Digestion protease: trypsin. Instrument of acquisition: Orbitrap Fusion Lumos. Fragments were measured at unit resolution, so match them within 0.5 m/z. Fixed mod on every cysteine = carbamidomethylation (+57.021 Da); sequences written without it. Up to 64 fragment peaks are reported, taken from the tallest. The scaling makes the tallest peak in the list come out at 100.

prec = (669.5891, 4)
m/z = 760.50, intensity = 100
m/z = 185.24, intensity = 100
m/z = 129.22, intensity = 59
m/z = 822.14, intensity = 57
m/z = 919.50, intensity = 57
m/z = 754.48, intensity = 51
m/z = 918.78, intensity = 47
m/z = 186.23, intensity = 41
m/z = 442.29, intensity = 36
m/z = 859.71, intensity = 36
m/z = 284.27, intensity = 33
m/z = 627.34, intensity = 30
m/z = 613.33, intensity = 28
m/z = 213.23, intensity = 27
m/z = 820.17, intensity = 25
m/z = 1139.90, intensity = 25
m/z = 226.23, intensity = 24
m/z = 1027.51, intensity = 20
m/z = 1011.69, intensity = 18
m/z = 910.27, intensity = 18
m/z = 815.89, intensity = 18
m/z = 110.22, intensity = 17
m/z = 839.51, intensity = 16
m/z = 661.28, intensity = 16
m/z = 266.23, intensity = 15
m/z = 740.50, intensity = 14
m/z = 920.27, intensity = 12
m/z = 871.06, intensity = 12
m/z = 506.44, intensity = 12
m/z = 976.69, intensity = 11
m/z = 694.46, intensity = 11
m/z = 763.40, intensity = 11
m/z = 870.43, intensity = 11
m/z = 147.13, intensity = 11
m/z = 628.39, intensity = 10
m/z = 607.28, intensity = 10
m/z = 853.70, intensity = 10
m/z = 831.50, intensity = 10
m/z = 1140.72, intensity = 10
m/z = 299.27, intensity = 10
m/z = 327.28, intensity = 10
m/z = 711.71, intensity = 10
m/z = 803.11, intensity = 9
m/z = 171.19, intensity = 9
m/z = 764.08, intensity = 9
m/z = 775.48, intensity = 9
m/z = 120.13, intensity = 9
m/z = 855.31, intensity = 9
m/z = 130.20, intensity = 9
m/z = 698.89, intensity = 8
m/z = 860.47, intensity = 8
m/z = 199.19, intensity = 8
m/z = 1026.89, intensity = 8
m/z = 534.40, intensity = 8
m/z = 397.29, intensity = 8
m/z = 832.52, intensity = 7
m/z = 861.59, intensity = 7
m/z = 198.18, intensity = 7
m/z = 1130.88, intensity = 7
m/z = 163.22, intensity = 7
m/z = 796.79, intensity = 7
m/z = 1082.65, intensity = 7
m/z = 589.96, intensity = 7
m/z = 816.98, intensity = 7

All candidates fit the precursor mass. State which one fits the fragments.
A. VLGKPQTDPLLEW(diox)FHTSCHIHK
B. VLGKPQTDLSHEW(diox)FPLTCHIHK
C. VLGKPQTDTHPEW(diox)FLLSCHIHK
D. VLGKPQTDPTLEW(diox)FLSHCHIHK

Choice D (VLGKPQTDPTLEW(diox)FLSHCHIHK). How many b and y ions match? 19 for A, 21 for B, 19 for C and 24 for D.

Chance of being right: 85%
Peak annotations:
- 147.13: y1+
- 284.27: y2+
- 397.29: y3+
- 199.19: y3++
- 534.40: y4+
- 694.46: y5+
- 831.50: y6+
- 589.96: y9++
- 698.89: y10++
- 763.40: y11++
- 820.17: y12++
- 613.33: y14+++
- 976.69: y15++
- 1026.89: y16++
- 1139.90: y18++
- 803.11: y19+++
- 822.14: y20+++
- 859.71: y21+++
- 213.23: b2+
- 839.51: b8+
- 129.22: y1-H2O+
- 266.23: y2-H2O+
- 740.50: b13-H2O++
- 185.24: a2+
- 760.50: b19+++ or y18+++
- 870.43: y13++ or b15-H2O++
- 918.78: y14++ or y7+
- 110.22: imm(H)
- 120.13: imm(F)